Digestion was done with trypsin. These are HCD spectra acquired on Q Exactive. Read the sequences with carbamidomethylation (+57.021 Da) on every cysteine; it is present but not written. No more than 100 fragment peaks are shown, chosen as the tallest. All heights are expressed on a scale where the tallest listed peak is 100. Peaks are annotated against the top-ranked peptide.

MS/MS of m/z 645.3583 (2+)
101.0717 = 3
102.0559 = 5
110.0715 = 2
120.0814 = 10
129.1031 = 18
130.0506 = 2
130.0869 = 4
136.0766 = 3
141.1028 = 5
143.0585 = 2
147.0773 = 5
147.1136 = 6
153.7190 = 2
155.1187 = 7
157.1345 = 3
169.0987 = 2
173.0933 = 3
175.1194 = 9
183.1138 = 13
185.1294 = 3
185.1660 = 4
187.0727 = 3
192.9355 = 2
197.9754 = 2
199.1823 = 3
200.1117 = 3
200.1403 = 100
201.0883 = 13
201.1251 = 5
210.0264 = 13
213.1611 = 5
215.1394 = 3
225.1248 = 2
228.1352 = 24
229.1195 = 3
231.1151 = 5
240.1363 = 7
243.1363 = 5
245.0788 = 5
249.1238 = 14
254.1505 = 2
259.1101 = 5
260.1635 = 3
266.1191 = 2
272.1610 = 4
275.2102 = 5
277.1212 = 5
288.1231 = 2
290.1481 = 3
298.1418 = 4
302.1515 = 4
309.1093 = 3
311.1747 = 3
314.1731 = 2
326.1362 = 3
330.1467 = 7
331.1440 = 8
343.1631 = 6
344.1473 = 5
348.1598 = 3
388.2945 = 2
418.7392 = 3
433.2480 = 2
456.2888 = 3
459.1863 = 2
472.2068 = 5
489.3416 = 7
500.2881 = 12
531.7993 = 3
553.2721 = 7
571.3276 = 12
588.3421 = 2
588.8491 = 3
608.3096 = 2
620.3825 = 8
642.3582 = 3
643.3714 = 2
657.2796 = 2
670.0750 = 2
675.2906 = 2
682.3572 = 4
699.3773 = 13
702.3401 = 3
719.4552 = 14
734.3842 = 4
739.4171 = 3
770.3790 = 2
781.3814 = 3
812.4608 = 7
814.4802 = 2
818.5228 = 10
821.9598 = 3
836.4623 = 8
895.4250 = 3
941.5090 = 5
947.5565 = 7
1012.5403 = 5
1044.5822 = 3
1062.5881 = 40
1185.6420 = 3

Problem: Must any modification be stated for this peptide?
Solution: None to report.

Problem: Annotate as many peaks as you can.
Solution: y1+ = 147.11, y2+ = 275.21, y3+ = 388.29, y4+ = 489.34, y5+ = 620.38, y6+ = 719.46, y7+ = 818.52, y8+ = 947.56, y9+ = 1062.59, y9++ = 531.80, y10++ = 588.34, b2+ = 228.14, b3+ = 343.16, b4+ = 472.21, y1-H2O+ = 129.10, y1-NH3+ = 130.09, y9-H2O+ = 1044.58, b3-NH3+ = 326.14, a2+ = 200.14, int(ID-CO) = 201.13, int(TL) = 215.14, int(ID) = 229.12, int(VM) = 231.12, int(DE) = 245.08, int(DEV) = 344.15, E immonium = 102.06, y10++ M+1 = 588.85

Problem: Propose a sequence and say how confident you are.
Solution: NIDEVVMTLKK, near certain

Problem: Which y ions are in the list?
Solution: y1, y2, y3, y4, y5, y6, y7, y8, y9 and y10.